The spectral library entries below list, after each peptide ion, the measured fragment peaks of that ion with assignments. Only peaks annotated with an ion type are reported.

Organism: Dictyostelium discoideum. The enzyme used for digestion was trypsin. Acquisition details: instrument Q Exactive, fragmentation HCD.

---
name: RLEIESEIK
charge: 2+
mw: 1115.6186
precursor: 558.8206
mass: [84.045, 84.082, 86.097, 101.108, 102.056, 129.103, 130.087, 147.113, 199.072, 217.082, 242.187, 260.198, 399.236, 476.275, 512.320, 550.307, 624.340, 641.360, 700.397, 710.384, 728.403, 829.443, 839.426, 840.407, 857.439]
h: [0.180, 0.355, 1.000, 0.013, 0.168, 0.365, 0.310, 0.485, 0.051, 0.019, 0.015, 0.246, 0.052, 0.015, 0.044, 0.020, 0.018, 0.141, 0.021, 0.065, 0.108, 0.208, 0.017, 0.046, 0.538]
assignment: ["imm. E-H2O", "imm. K-NH3", "imm. L/I", "imm. K", "imm. E", "y1-H2O", "y1-NH3", "y1", "int ES-H2O", "int ES", "y2-H2O", "y2", "b3", "y4", "b4", "precursor-NH3++", "b5-NH3", "b5", "a6", "b6-H2O", "b6", "a7", "b7-H2O", "b7-NH3", "b7"]
Estimated confidence: 99%

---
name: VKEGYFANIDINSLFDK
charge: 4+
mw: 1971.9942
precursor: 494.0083
mass: [136.076, 147.113, 173.129, 183.114, 186.088, 200.139, 201.124, 202.084, 228.135, 228.170, 229.119, 262.140, 263.104, 297.158, 315.167, 333.156, 343.161, 350.137, 409.209, 522.295, 609.327, 705.364, 706.347, 723.371, 795.403, 836.447, 909.452, 934.460, 951.487, 987.007, 1137.566]
h: [0.493, 0.346, 0.140, 0.056, 0.271, 0.496, 0.366, 0.089, 0.234, 0.084, 0.130, 0.904, 0.062, 0.071, 0.079, 0.069, 0.255, 0.098, 1.000, 0.146, 0.456, 0.094, 0.342, 0.493, 0.130, 0.089, 0.321, 0.149, 0.286, 0.625, 0.288]
assignment: ["imm. Y", "y1", "int SL-CO", "int SL-H2O", "int AN", "int NI-CO", "int SL", "int NS", "int NI", "b2", "int ID", "y2", "int FD", "int KEG-H2O", "int KEG", "int FAN", "int NID", "int EGY", "y3", "y4", "y5", "y6-H2O", "b6-H2O", "y6", "b7", "y7", "b8", "y8-NH3", "y8", "precursor++", "b10"]
Estimated confidence: 99%

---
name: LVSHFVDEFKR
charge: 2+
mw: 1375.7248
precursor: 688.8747
mass: [110.072, 112.087, 120.081, 175.120, 185.165, 197.104, 207.088, 213.161, 225.099, 245.078, 257.141, 285.135, 286.187, 306.158, 324.167, 372.168, 392.149, 409.256, 419.243, 437.253, 450.284, 470.751, 471.238, 499.233, 539.279, 556.323, 573.790, 579.326, 582.795, 584.320, 632.324, 679.861, 694.354, 776.396, 793.423, 798.413, 923.471, 940.490, 1077.557, 1147.554, 1164.584]
h: [0.548, 0.022, 0.075, 0.312, 0.425, 0.228, 0.063, 0.143, 0.531, 0.025, 0.079, 0.114, 0.023, 0.022, 0.029, 0.211, 0.022, 0.126, 0.068, 0.076, 0.109, 0.025, 0.074, 0.025, 0.400, 0.089, 0.024, 0.357, 0.604, 0.090, 0.107, 0.034, 0.275, 0.026, 0.570, 0.034, 0.025, 1.000, 0.119, 0.031, 0.345]
assignment: ["imm. H", "imm. R-NH3", "imm. F", "y1", "a2", "int SH-CO", "int SH-H2O", "b2", "int SH", "int DE", "int HF-CO", "int HF", "y2-NH3", "int VSH-H2O", "int VSH", "int SHF", "int DEF", "a4", "b4-H2O", "b4", "y3", "y7++", "int VSHF", "int HFVD", "y8++", "a5", "y9-H2O++", "y4", "y9++", "b5", "y10++", "precursor-H2O++", "y5", "y6-NH3", "y6", "b7", "y7-NH3", "y7", "y8", "y9-NH3", "y9"]
Estimated confidence: 99%